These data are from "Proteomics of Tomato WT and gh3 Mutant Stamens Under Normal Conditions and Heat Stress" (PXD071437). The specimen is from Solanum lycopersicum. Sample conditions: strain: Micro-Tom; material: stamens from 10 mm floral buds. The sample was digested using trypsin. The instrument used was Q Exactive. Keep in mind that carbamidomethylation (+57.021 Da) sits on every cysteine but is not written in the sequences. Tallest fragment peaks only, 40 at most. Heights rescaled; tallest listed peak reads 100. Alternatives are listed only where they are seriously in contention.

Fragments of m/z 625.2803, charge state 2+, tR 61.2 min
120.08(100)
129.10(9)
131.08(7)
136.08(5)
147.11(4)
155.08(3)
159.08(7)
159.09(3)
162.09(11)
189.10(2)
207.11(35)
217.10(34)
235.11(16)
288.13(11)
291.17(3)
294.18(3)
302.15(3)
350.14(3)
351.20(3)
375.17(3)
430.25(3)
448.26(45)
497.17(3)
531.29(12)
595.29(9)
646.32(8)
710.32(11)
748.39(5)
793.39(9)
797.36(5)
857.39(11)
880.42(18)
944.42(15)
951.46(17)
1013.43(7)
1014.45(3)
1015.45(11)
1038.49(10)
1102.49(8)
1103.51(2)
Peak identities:
120.08	immonium F
448.26	y(4)
207.11	a(2)
217.10	b(2)-18
880.42	y(8)-64
951.46	y(9)-64
235.11	b(2)
944.42	y(8)
531.29	y(5)-64
288.13	b(3)-18
1015.45	y(9)
710.32	y(6)
857.39	y(7)
1038.49	y(10)-64
595.29	y(5)
793.39	y(7)-64
129.10	y(1)-18
1102.49	y(10)
646.32	y(6)-64
131.08	int. SA-28
159.08	int. SA
147.11	y(1)
294.18	y(2)
302.15	int. PGF
351.20	y(3)
430.25	y(4)-18
155.08	int. PG
375.17	b(4)-18
Interpretation: FSASFDM(+15.99)PGFK - 99%
Mods: oxidation on M7 | Molecular formula: C58H80N12O17S | Monoisotopic mass: 1248.5485 Da | Share of listed intensity explained: 89% | Bonds covered: 10 of 10 | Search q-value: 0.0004 | From protein: Serine hydroxymethyltransferase (LOC101256090, A0A3Q7GNF6) | Residues: 453-463 | Species: Solanum lycopersicum | Precursor neutral mass: 1248.546 Da